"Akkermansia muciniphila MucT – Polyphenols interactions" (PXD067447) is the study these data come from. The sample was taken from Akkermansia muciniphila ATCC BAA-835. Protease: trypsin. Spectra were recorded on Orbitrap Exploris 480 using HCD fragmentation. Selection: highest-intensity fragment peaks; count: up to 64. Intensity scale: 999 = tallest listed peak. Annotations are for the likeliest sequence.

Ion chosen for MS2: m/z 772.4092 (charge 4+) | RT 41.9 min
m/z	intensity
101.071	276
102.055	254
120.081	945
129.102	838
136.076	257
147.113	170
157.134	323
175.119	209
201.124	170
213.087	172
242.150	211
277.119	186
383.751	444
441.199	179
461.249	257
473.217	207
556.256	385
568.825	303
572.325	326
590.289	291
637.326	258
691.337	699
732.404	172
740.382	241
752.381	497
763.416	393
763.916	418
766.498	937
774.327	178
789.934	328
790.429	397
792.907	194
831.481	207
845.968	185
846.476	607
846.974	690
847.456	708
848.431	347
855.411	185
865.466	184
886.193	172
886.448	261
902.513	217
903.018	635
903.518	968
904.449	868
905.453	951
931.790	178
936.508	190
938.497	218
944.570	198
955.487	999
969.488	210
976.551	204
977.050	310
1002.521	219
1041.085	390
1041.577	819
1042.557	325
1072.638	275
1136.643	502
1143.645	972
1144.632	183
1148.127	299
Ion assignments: 147.11 is y1 +K, 766.50 is y7, 383.75 is y7++, 1136.64 is y11, 568.83 is y11++, 792.91 is y15++, 955.49 is y18++ +PDL, 637.33 is y18+++, 740.38 is b7, 936.51 is b9 +PV, 129.10 is y1-H2O, 157.13 is a2, 441.20 is int. PDLD, 101.07 is immonium Q, 102.06 is immonium E, 120.08 is immonium F
Proposed peptide: ALPESELPVLQPDLDDFAPTGDPRGPLVK
Probability correct: 0.90
Also possible: nothing close
Mods: none | Precursor mass error: +3.4 ppm | Intensity explained: 28% | Bond coverage: 7 of 28 | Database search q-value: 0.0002 | From protein: Leucine--tRNA ligase (leuS, B2UM29) | Species: Akkermansia muciniphila
Further peaks fit a co-eluting peptide: GKGAVEGWVAVVRPGNILFEVGGVTESQAR/4 at m/z 771.42, with 175.12 is y1, 461.25 is y4, 590.29 is y5, 691.34 is y6, 904.45 is y9